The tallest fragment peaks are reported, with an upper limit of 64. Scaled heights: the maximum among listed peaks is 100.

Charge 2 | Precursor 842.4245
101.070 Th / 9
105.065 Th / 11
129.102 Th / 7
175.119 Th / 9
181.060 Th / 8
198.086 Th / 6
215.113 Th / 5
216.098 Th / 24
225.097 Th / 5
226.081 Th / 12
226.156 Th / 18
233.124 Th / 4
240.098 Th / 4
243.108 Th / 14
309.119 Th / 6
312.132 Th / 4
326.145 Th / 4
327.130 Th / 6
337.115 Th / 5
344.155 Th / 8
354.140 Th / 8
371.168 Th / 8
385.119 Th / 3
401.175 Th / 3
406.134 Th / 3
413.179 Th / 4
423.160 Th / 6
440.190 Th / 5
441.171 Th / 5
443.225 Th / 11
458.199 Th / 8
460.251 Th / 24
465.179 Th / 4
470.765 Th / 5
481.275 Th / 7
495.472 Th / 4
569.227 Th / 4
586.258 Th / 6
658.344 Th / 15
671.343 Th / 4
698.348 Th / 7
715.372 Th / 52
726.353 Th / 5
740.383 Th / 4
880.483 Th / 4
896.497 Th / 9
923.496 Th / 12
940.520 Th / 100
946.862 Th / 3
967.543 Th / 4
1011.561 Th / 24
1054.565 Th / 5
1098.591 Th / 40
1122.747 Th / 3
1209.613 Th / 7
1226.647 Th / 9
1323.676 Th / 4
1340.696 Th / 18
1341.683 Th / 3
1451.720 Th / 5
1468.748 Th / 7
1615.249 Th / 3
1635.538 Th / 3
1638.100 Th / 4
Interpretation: SQQNQSAPKGPTPSTR
Match confidence: 99%
Competing matches: nothing close
Modified residues: none
Mass error: +0.5 ppm
Precursor neutral mass: 1682.834 Da
Peaks accounted for:
  175.119 y1
  460.251 y4
  658.344 y6
  715.372 y7
  940.520 y9
  470.765 y9(2+)
  1011.561 y10
  1098.591 y11
  1226.647 y12
  1340.696 y13
  1468.748 y14
  216.098 b2
  344.155 b3
  458.199 b4
  586.258 b5
  443.225 y4-NH3
  698.348 y7-NH3
  923.496 y9-NH3
  1209.613 y12-NH3
  1451.720 y14-NH3
  198.086 b2-H2O
  326.145 b3-H2O
  327.130 b3-NH3
  440.190 b4-H2O
  441.171 b4-NH3
  569.227 b5-NH3
  215.113 int(QN-CO)
  226.156 int(PK)
  243.108 int(QN)
  371.168 int(QQN)
  401.175 int(NQSA)
  481.275 int(PKGPT)
  101.070 immonium Q

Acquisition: Sample details: run type: standard. Fragmentation: HCD. The sample consists of synthetic peptides.